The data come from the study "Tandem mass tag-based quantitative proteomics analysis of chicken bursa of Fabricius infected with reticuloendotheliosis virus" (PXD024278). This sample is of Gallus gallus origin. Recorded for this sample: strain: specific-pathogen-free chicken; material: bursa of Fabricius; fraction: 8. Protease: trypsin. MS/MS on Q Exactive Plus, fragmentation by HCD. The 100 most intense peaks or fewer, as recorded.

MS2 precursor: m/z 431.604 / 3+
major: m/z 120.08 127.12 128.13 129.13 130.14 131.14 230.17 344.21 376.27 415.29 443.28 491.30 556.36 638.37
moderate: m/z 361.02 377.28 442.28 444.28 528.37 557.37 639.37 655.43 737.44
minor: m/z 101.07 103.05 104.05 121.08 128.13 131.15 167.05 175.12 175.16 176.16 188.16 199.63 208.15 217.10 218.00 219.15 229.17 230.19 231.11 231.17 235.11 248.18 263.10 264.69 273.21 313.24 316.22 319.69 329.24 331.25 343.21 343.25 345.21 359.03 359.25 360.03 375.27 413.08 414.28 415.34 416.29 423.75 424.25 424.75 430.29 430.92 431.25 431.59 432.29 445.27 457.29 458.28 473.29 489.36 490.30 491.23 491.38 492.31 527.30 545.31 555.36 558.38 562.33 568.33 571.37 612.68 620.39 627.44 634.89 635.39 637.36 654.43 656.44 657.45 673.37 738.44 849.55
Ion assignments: y1 +K[+229.1629] at 376.27 | y2 +D at 491.30 | y3 +F at 638.37 | y3^2 at 319.69 | y4 +V at 737.44 | b1 +[+229.1629]-N at 344.21 | b2 +V at 443.28 | b3 +I at 556.36 | b4 +V at 655.43 | y1-NH3 at 359.25 | y2-H2O at 473.29 | a1 at 316.22 | a2 at 415.29 | a3 at 528.37 | a4 at 627.44 | internal FD-CO at 235.11 | internal FD at 263.10 | imm. F at 120.08 | intact tag at 230.17 | reporter ion at 127.12 | reporter ion at 128.13 | reporter ion at 128.13 | reporter ion at 129.13 | reporter ion at 130.14 | reporter ion at 131.14 | reporter ion at 131.15 | imm. F+i at 121.08 | intact tag+i at 231.17 | y1+i at 377.28 | a2+i at 416.29 | b2+i at 444.28 | y2+i at 492.31 | b3+i at 557.37 | y3+i at 639.37 | b4+i at 656.44 | y4+i at 738.44
Suggested sequence: [+229.1629]-NVIVFDK[+229.1629] (near certain, 99%)
Matched intensity: 85%; Cleavages seen: 6 of 6; Protein match: Pre-mRNA-processing factor 19 (PRPF19, Q5ZMA2); Neutral mass: 1291.790 Da